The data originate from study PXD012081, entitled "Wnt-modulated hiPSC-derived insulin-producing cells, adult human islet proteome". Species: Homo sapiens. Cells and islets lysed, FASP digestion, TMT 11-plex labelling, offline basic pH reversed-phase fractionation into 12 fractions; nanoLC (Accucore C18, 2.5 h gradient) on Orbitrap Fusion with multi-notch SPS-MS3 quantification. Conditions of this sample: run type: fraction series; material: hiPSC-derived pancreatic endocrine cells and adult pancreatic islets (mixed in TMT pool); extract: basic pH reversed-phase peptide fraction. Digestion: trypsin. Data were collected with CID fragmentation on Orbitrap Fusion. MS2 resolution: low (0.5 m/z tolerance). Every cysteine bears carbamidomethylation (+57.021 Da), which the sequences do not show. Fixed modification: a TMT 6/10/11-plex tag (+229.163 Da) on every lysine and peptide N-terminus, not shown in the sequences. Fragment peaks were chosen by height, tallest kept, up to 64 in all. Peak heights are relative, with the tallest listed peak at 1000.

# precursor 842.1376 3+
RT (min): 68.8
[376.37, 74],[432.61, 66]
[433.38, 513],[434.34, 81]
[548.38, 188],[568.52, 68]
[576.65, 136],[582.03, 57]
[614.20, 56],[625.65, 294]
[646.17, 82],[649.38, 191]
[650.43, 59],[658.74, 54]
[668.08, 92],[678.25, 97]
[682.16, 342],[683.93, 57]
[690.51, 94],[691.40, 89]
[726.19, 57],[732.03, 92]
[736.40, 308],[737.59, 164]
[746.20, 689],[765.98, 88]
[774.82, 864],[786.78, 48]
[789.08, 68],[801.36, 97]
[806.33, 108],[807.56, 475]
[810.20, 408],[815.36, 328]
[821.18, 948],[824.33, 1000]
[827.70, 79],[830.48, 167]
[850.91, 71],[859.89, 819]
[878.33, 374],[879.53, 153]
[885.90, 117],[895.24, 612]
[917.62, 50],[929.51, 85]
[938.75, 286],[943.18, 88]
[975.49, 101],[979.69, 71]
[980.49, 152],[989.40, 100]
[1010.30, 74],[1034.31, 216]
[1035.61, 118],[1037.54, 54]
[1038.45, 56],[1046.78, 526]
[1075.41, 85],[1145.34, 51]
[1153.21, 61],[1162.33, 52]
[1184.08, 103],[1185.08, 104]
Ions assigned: y1+ at 376.37; y2+ at 433.38; y2+ 13C at 434.34; y3+ at 548.38; b6++ at 568.52; y10++ at 582.03; b7++ at 625.65; y4+ at 649.38; y4+ 13C at 650.43; b8++ at 682.16; y5+ at 736.40; y5+ 13C at 737.59; y13++ or b9++ at 746.20; b10++ at 774.82; y6+ at 807.56; b11++ at 824.33; b12++ at 859.89; y7+ at 878.33; b13++ at 895.24; b14-H2O++ at 929.51; b14++ at 938.75; b15++ at 989.40; b16-H2O++ at 1037.54; b16++ at 1046.78; b17++ at 1075.41
Plausible peptides:
1. NKGEFTNLQGVAASTN(+0.98)GK | 99%
PTMs: deamidation on N16
Formula: C101[13C]12H185N26[15N]3O35
Error: +0.3 ppm
Matched intensity: 63%
From protein: Tripartite motif-containing protein 2 (TRIM2, Q9C040)
Residues: 482-499
Observed mass: 2523.391 Da